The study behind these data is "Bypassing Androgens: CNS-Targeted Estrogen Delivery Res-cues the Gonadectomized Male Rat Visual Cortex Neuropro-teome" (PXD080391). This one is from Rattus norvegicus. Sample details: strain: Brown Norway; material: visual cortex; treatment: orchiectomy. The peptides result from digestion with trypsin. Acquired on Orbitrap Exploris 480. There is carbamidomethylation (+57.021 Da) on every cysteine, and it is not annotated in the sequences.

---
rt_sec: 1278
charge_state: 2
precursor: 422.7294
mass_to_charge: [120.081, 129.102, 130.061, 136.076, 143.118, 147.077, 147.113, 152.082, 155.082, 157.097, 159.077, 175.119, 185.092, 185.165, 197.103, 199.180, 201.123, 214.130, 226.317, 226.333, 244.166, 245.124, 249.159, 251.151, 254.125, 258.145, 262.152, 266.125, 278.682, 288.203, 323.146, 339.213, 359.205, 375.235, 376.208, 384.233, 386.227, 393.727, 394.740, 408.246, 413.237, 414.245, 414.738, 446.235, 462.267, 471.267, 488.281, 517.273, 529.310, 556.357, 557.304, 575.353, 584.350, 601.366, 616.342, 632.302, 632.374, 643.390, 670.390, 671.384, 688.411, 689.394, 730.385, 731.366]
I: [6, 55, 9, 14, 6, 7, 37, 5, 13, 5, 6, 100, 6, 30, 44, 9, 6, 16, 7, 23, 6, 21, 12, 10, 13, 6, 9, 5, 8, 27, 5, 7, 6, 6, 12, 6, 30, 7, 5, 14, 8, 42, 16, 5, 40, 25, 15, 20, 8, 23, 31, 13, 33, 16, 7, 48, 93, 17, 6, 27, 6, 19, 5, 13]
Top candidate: LVDASPSR
Estimated confidence: very strong
Mods: none | Calculated monoisotopic mass: 843.4450 Da | Error: -0.9 ppm | Bond coverage: 7 of 7 | Source protein: UMP-CMP kinase 2, mitochondrial (Cmpk2, D3ZC63) | Species: Rattus norvegicus | Precursor neutral mass: 843.444 Da | Residues whose order the peaks leave open: none
Ion assignments: y1 = 175.119; y6 = 632.302; a2 = 185.165; y2-NH3 = 245.124; y5 = 517.273; y7 = 731.366; y2 = 262.152; y3 = 359.205; y4 = 446.235
Apparently also in the isolation window: SRLAELR, 2+, precursor 422.75. Ions: y2 = 288.203; y4 = 488.281; b5 = 557.304; y5 = 601.366; b6 = 670.390